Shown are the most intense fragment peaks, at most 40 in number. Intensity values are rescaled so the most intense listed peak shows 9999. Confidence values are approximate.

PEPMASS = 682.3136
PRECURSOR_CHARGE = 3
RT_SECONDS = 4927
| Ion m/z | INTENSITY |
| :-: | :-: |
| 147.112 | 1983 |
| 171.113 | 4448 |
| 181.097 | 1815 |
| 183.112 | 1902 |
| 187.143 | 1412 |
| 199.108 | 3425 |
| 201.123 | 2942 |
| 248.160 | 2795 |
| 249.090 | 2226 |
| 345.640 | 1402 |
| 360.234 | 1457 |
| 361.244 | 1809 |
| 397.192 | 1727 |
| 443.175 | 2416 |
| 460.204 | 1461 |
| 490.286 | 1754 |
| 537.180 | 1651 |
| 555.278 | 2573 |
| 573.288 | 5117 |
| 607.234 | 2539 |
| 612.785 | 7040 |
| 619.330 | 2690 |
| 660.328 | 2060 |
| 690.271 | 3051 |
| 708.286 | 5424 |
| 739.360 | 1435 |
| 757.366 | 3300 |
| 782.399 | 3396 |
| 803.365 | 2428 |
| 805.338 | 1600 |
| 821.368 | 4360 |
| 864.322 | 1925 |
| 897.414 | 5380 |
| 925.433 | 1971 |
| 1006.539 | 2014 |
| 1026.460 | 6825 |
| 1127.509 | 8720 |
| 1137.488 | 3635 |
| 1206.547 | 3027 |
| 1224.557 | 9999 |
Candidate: TM[Oxidation]KDDTIPTEDYEEITK (almost certain)
Modified residues: oxidation on M2
Elemental formula: C86H137N19O36S
Calculated mass: 2043.9194 Da
Bonds covered: 13 of 16
Protein match: Uridine permease (FUI1, P38196)
Protein's organism: Saccharomyces cerevisiae
Precursor neutral mass: 2043.919 Da
Peak labels:
147.112,y1
248.160,y2
361.244,y3
490.286,y4
619.330,y5
782.399,y6
897.414,y7
1026.460,y8
1127.509,y9
1224.557,y10
612.785,y10++
249.090,b2
607.234,b5
708.286,b6
821.368,b7
1206.547,y10-H2O
690.271,b6-H2O
345.640,b6-H2O++
757.366,b7-CH4SO
803.365,b7-H2O
171.113,int. PT-CO
181.097,int. PT-H2O
199.108,int. PT
443.175,int. PTED
460.204,int. KDDT
537.180,int. EDYE

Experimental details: Sample organism: Saccharomyces cerevisiae. Conditions of this sample: material: whole cell lysate, affinity pulldown eluate; medium: YPD; time: mid-exponential phase. Digestion enzyme: trypsin. Note that the instrument was Q Exactive.